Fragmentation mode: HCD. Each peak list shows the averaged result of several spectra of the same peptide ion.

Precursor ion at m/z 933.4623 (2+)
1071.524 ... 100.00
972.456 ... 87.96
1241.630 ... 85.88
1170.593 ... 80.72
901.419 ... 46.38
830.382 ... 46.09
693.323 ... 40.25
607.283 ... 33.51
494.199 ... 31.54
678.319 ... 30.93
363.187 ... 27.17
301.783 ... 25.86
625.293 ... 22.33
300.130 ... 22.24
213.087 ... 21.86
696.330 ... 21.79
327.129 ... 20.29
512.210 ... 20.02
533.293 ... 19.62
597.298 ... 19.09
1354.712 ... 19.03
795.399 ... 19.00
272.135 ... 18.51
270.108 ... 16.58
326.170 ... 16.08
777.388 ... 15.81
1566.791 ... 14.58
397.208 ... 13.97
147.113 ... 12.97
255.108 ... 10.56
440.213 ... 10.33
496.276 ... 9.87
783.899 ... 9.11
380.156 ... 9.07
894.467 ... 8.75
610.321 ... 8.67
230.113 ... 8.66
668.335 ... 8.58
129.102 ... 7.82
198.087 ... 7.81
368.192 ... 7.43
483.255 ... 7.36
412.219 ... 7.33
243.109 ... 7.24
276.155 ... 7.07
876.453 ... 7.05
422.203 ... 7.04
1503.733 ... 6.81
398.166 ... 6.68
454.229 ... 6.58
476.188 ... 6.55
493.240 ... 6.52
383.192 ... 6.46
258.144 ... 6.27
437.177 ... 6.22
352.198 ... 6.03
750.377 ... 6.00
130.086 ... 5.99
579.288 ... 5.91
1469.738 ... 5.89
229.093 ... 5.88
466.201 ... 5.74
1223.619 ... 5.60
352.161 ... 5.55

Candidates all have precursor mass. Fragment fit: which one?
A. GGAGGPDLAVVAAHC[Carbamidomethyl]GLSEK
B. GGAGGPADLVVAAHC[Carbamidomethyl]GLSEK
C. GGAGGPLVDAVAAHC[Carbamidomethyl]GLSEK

A (GGAGGPDLAVVAAHC[Carbamidomethyl]GLSEK).

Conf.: high
Assigned peaks:
- 147.113: y1
- 276.155: y2
- 363.187: y3
- 533.293: y5
- 693.323: y6
- 830.382: y7
- 901.419: y8
- 972.456: y9
- 1071.524: y10
- 1170.593: y11
- 1241.630: y12
- 1354.712: y13
- 1469.738: y14
- 1566.791: y15
- 783.899: y15++
- 243.109: b4
- 300.130: b5
- 512.210: b7
- 625.293: b8
- 696.330: b9
- 795.399: b10
- 894.467: b11
- 1503.733: b17
- 129.102: y1-H2O
- 130.086: y1-NH3
- 258.144: y2-H2O
- 1223.619: y12-H2O
- 494.199: b7-H2O
- 607.283: b8-H2O
- 678.319: b9-H2O
- 777.388: b10-H2O
- 272.135: a5
- 597.298: a8
- 668.335: a9
- 213.087: internal PD
- 270.108: internal GPD
- 326.170: internal PDL
- 327.129: internal GGPD
- 383.192: internal GPDL
- 397.208: internal PDLA
- 496.276: internal PDLAV